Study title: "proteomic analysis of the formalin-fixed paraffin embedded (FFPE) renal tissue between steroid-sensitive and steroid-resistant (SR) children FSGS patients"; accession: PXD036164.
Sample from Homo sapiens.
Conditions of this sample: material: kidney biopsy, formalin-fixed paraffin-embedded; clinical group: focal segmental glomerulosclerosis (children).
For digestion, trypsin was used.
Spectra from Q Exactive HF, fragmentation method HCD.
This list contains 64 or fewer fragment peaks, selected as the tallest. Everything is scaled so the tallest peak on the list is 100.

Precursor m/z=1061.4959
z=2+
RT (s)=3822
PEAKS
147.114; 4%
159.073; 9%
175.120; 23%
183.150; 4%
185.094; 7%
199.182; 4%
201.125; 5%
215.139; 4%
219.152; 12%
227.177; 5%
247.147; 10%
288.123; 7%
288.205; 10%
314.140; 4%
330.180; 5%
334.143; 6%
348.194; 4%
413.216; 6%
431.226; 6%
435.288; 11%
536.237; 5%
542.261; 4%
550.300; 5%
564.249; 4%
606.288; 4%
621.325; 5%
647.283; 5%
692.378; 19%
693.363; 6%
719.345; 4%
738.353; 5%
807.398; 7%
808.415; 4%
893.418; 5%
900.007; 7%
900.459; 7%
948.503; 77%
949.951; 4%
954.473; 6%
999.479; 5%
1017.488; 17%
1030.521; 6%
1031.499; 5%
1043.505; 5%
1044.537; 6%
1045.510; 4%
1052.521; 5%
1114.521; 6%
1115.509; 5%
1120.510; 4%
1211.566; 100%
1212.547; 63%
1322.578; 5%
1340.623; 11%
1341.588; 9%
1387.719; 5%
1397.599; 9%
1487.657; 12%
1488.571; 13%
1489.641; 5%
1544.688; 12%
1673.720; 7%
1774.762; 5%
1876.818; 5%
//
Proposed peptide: FVTTE[Carbamidomethyl]FEPC[Carbamidomethyl]FDAADFIR
Match confidence: 85%
Competing matches: none in contention
Modifications: carbamidomethylation on E5 and carbamidomethylation on C9
Molecular formula: C97H136N22O30S
Calculated mass: 2120.9513 Da
Backbone bonds with an ion: 14 of 16
Source protein: Glycine amidinotransferase, mitochondrial (GATM, P50440)
Location: 244-260
Observed mass: 2120.977 Da
Stretches of unproven order: F1-V2, D14-F15
Identified fragments: 175.120 is y1, 219.152 is a2, 247.147 is b2, 288.205 is y2, 330.180 is b3-H2O, 334.143 is int. FDA, 348.194 is b3, 431.226 is b4-H2O, 536.237 is int. TTE[Carbamidomethyl]F, 550.300 is y4, 606.288 is y10++, 621.325 is y5, 692.378 is y6, 807.398 is y7, 893.418 is b7-H2O, 954.473 is y8, 1114.521 is y9, 1211.566 is y10, 1322.578 is y11-H2O, 1340.623 is y11, 1487.657 is y12, 1673.720 is y13, 1774.762 is y14